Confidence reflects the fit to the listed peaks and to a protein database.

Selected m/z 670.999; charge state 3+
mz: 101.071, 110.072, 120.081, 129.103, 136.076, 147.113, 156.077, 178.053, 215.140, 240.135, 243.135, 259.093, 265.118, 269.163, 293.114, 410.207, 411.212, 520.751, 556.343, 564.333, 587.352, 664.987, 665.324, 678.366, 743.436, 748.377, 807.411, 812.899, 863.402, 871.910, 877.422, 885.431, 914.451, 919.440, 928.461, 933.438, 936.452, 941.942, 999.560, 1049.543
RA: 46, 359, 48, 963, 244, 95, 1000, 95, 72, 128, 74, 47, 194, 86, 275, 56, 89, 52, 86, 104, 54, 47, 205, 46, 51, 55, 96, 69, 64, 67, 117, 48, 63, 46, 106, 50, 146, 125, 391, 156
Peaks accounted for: 156.077 y1+, 269.163 y2+, 748.377 y14++, 812.899 y15++, 877.422 y16++, 941.942 y17++, 885.431 b8+, 871.910 b16++, 928.461 b17++, 933.438 y17-NH3++, 240.135 b2-H2O+, 863.402 b16-NH3++, 919.440 b17-H2O++, 664.987 precursor-H2O+++, 665.324 precursor-NH3+++, 215.140 internal-TL, 243.135 internal-EL, 259.093 internal-EE, 101.071 Imm-Q, 110.072 Imm-H
Candidate: KEEELQGALARGDDETLH
Match confidence: 90%
Modified residues: none | Monoisotopic mass: 2009.9654 Da | Intensity explained: 46% | Organism: Homo sapiens

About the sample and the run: This one is from Homo sapiens. Sample conditions: strain: HUVEC; material: endothelial cell lysate immunoprecipitate; treatment: VEGF; time: 60 min; method: nanoLC-MS/MS Q Exactive, label-free DDA. Fragmented by HCD.